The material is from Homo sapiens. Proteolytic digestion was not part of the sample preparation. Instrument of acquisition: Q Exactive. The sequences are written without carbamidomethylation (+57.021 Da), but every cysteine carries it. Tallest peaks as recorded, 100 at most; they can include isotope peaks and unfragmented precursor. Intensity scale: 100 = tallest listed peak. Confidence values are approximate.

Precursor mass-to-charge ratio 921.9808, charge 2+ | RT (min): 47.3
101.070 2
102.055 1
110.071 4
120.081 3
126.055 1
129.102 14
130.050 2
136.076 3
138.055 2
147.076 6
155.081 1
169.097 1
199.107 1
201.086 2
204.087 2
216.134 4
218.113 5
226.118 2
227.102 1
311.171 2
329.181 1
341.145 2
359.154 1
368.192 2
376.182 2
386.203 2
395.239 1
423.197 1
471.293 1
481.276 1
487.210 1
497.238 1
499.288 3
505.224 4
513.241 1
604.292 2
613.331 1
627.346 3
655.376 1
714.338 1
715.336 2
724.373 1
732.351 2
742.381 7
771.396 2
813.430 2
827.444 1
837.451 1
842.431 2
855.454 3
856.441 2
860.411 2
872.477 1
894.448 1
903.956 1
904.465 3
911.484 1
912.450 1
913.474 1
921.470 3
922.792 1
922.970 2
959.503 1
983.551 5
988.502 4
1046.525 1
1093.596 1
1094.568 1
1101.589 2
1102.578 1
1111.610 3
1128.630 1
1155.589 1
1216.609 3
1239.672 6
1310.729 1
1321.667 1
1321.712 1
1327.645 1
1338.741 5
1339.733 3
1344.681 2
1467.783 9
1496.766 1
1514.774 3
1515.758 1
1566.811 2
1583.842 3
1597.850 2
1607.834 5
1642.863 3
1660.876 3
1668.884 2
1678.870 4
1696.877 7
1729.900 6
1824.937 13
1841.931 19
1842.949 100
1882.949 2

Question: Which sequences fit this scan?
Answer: [Acetyl]-ASKGLQDLKQQVEGTAQ
Confidence in the match: almost certain, 99%

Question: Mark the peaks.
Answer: 101.070 [Q immonium] | 102.055 [E immonium] | 130.050 [y1-NH3+] | 147.076 [y1+] | 201.086 [b2+] | 218.113 [y2+] | 311.171 [b3-H2O+] | 329.181 [b3+] | 359.154 [y4-NH3+] | 368.192 [b4-H2O+] | 376.182 [y4+] | 386.203 [b4+] | 471.293 [a5+] | 481.276 [b5-H2O+] | 487.210 [y5-H2O+] | 499.288 [b5+] | 505.224 [y5+] | 604.292 [y6+] | 627.346 [b6+] | 714.338 [y7-H2O+] | 732.351 [y7+] | 742.381 [b7+] | 813.430 [b15++] | 837.451 [b8-H2O+] | 855.454 [b8+] | 856.441 [y16-H2O++] | 860.411 [y8+] | 913.474 [precursor-NH3++] | 983.551 [b9+] | 988.502 [y9+] | 1093.596 [b10-H2O+] | 1094.568 [b10-NH3+] | 1101.589 [y10+] | 1111.610 [b10+] | 1216.609 [y11+] | 1239.672 [b11+] | 1321.712 [b12-NH3+] | 1327.645 [y12-NH3+] | 1338.741 [b12+] | 1339.733 [b12+ isotope] | 1344.681 [y12+] | 1467.783 [b13+] | 1496.766 [y14-H2O+] | 1514.774 [y14+] | 1607.834 [b15-H2O+] | 1642.863 [y15+] | 1668.884 [a16+] | 1678.870 [b16-H2O+] | 1696.877 [b16+] | 1729.900 [y16+] | 1842.949 [precursor+]

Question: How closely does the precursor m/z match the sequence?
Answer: Taking 921.9814 as the calculated m/z, the error equals -0.7 ppm.

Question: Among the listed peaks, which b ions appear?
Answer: b2, b3, b4, b5, b6, b7, b8, b9, b10, b11, b12, b13, b15 and b16.